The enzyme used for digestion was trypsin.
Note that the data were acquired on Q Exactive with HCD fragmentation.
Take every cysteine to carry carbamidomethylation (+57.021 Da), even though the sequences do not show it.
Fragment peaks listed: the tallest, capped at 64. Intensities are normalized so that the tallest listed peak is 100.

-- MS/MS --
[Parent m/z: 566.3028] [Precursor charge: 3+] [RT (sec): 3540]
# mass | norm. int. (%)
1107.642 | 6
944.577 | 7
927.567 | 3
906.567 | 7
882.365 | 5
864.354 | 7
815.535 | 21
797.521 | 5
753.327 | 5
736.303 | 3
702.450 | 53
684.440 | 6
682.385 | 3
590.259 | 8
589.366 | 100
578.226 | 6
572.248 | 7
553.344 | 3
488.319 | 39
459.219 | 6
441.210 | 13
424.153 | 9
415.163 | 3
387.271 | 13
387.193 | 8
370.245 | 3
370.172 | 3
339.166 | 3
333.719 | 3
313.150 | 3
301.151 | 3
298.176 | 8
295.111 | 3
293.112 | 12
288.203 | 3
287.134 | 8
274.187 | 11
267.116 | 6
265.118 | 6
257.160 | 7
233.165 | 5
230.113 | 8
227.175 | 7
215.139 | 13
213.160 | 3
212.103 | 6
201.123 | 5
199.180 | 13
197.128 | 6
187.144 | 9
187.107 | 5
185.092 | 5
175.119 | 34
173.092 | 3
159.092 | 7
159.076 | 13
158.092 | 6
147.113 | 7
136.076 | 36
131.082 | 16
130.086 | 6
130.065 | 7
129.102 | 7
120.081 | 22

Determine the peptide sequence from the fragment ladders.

The precursor is at m/z 566.3028, its charge is 3+, and its neutral mass is 1695.887 Da.

Series: y; read from: C-terminus; start: water plus a proton (19.018):
y1 175.119: +156.101 = R
y2 274.187: +99.068 = V
y3 387.271: +113.084 = L/I
y4 488.319: +101.048 = T
y5 589.366: +101.047 = T
y6 702.450: +113.084 = L/I
y7 815.535: +113.085 = L/I
y8 944.577: +129.042 = E
y9 1107.642: +163.065 = Y
The last y ion falls 589.25 short of MH+, which corresponds to a gap that this step does not resolve

b ions: N-terminus first, starting mass one proton (1.007):
b2 159.076: +158.069 = a gap consistent with A + S, or G + T
b3 287.134: +128.058 = Q
b5 459.219: +172.085 = a gap consistent with A + T
b6 590.259: +131.040 = M
b7 753.327: +163.068 = Y
b8 882.365: +129.038 = E

Together the steps give <158.069>Q<172.085>MYELLTTLVR, with each open stretch written as its mass. L = Leu or Ile.

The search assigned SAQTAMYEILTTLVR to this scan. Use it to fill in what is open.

158.069 Da is SA, whose residues add up to 158.069.
172.085 Da is TA, whose residues add up to 172.085.
The peptide's calculated mass is 1695.887 Da.

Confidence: firm, 99%
Interpreted peaks: {"a2": 131.082, "immonium Y": 136.076, "y1-17": 158.092, "b2": 159.076, "int TA": 173.092, "y1": 175.119, "int LT-28": 187.144, "int LT-18": 197.128, "int IL-28": 199.180, "int QT-18": 212.103, "int LV": 213.160, "int LT": 215.139, "int IL": 227.175, "int QT": 230.113, "y2-17": 257.160, "int YE-28": 265.118, "int MY-28": 267.116, "y2": 274.187, "b3": 287.134, "int YE": 293.112, "int MY": 295.111, "int AQT": 301.151, "b4-18": 370.172, "y3-17": 370.245, "y3": 387.271, "int MYE": 424.153, "b5-18": 441.210, "b5": 459.219, "y4": 488.319, "b6-18": 572.248, "y5": 589.366, "b6": 590.259, "y6-18": 684.440, "y6": 702.450, "b7-17": 736.303, "b7": 753.327, "y7-18": 797.521, "y7": 815.535, "b8-18": 864.354, "b8": 882.365, "y8": 944.577, "y9": 1107.642}